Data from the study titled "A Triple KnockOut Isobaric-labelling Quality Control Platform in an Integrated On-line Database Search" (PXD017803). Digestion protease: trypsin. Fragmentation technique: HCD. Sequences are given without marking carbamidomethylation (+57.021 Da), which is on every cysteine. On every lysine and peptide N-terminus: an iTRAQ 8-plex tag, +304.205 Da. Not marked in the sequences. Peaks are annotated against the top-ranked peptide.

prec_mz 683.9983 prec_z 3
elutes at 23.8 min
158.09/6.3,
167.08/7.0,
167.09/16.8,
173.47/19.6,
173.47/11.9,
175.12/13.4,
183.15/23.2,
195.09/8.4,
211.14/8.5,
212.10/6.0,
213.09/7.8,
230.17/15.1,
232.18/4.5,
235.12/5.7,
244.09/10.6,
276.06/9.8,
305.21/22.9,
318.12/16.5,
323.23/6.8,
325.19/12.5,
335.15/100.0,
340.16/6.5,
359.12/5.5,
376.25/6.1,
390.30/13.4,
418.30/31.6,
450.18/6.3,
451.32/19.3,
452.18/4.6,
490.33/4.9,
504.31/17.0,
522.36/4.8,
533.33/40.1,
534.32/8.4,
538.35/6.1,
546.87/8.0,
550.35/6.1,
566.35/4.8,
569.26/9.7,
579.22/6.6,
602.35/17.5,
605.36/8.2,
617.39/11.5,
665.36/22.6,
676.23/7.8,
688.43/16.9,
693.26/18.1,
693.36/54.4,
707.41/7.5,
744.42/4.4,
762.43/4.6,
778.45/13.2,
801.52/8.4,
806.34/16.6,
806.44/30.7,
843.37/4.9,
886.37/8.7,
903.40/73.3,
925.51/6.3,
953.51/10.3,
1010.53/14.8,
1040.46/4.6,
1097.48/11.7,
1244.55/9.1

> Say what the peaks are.
335.15 -> y2 | 903.40 -> y7 | 693.36 -> b3 | 533.33 -> b2 | 418.30 -> b1 | 806.44 -> b4 | 183.15 -> internal PI-CO | 305.21 -> cleaved tag | 665.36 -> a3 | 693.26 -> y5 | 167.09 -> internal GH-CO | 806.34 -> y6 | 318.12 -> y2-NH3 | 1010.53 -> b6 | 175.12 -> y1 | 390.30 -> a1 | 778.45 -> a4 | 325.19 -> internal PIN | 1097.48 -> y9 | 244.09 -> internal NE | 953.51 -> b5 | 276.06 -> internal DC | 569.26 -> internal PINED | 1244.55 -> y10 | 886.37 -> y7-NH3 | 211.14 -> internal PI | 534.32 -> b2+i | 195.09 -> internal GH | 676.23 -> y5-NH3 | 579.22 -> y4 | 925.51 -> a5 | 450.18 -> y3 | 158.09 -> y1-NH3 | 235.12 -> internal HP | 359.12 -> internal NED | 1040.46 -> y8

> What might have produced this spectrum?
IDCLFGHPINEDCR [0.99]

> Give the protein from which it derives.
Nuclear polyadenylated RNA-binding protein NAB2 (NAB2, P32505), residues 446 to 459.

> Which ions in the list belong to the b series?
b1, b2, b3, b4, b5 and b6.

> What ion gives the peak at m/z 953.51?
m/z 953.51 is identified as b5, representing the first 5 residues (IDCLF), charge 1+.